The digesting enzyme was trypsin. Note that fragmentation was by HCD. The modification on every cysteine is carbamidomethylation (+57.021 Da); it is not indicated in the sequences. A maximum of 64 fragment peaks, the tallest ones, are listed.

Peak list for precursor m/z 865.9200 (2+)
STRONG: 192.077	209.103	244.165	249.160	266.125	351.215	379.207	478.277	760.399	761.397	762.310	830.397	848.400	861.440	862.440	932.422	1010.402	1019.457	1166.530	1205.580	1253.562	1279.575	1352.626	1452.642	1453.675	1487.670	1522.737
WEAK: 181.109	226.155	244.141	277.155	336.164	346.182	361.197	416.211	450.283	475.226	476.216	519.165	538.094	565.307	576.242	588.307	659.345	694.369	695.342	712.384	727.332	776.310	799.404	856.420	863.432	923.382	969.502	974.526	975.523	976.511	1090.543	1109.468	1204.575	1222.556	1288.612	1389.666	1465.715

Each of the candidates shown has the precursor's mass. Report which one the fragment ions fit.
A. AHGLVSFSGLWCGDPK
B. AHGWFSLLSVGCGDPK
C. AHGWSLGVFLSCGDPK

Selected: A, AHGLVSFSGLWCGDPK.

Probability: 0.99
Annotation:
  181.109 a2
  209.103 b2
  226.155 y2-H2O
  244.165 y2
  266.125 b3
  351.215 a4
  361.197 b4-H2O
  379.207 b4
  416.211 y4
  450.283 a5
  478.277 b5
  519.165 int(WCGD)
  565.307 b6
  576.242 y5
  694.369 b7-H2O
  712.384 b7
  762.310 y6
  799.404 b8
  830.397 y15^2
  856.420 b9
  932.422 y8
  969.502 b10
  1019.457 y9
  1166.530 y10
  1253.562 y11
  1352.626 y12
  1465.715 y13
  1487.670 b14
  1522.737 y14